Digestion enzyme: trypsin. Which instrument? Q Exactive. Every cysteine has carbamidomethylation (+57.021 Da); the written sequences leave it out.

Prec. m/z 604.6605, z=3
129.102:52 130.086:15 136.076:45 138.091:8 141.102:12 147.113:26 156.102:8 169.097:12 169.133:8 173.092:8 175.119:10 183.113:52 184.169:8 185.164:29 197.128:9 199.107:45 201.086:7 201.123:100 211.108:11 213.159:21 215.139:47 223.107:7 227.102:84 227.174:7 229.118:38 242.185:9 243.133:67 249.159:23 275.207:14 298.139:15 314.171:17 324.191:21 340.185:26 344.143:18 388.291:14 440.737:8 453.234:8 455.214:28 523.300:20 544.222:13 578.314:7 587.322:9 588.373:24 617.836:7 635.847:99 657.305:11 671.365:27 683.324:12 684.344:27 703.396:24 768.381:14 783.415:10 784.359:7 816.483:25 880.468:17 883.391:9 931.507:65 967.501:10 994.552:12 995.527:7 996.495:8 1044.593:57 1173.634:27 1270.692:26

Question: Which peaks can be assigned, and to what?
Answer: 201.123 a2, 635.847 y11^2, 227.102 internal-PE, 243.133 internal-LE, 931.507 y8, 1044.593 y9, 129.102 y1-H2O, 215.139 internal-LE-CO, 199.107 internal-PE-CO, 229.118 b2, 185.164 internal-VL-CO, 455.214 internal-PEID, 1173.634 y10, 671.365 y12^2, 1270.692 y11, 340.185 internal-PEI, 147.113 y1, 816.483 y7, 588.373 y5, 703.396 y6, 324.191 b3-H2O, 213.159 internal-VL, 344.143 internal-DLD, 314.171 internal-LEA, 298.139 internal-EAP, 130.086 y1-NH3, 388.291 y3, 768.381 b7, 275.207 y2, 683.324 internal-PEIDLD, 169.097 internal-AP, 141.102 internal-AP-CO, 211.108 b2-H2O, 587.322 y10^2, 242.185 internal-LK, 996.495 b9, 453.234 b4-H2O, 173.092 internal-EA-CO, 201.086 internal-EA, 578.314 y10-H2O^2

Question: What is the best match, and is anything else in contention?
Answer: EVLEAPEIDLDAELKK (99%)

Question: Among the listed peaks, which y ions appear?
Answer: y1, y2, y3, y5, y6, y7, y8, y9, y10, y11 and y12.

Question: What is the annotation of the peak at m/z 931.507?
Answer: Ion y8 is the peak at m/z 931.507: the last 8 residues (DLDAELKK), charge 1+.

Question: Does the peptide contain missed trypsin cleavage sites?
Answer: The count is 1, after K15.

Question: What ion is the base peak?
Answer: At m/z 201.123 the ion is a2, which denotes the first 2 residues (EV), charge 1+, minus CO.